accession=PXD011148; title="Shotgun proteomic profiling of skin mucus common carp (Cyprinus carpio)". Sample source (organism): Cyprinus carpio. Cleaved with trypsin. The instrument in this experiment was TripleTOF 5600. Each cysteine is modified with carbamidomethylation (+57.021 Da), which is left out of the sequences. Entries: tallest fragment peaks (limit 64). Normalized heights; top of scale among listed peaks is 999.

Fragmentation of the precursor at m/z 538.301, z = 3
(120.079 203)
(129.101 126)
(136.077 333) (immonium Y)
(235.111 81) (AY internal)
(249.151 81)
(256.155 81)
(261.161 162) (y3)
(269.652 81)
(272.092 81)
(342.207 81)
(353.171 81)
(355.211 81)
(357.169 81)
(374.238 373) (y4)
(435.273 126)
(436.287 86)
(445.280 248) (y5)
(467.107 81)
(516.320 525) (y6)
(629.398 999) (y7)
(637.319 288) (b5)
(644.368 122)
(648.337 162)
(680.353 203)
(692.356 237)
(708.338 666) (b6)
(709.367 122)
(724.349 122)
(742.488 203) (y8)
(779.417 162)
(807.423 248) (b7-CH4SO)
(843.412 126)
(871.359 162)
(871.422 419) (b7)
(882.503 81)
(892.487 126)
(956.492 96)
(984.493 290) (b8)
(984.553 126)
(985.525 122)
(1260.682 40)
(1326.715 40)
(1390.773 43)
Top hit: M[+15.9949]RYVAAYLLAALGGK
Probability correct: 0.99
Modified residues: oxidation on M1
Theoretical neutral mass: 1611.8807 Da
Intensity explained: 59%
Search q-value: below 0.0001
Precursor neutral mass: 1611.881 Da
Order not shown by the fragments: M1-A5, G13-K15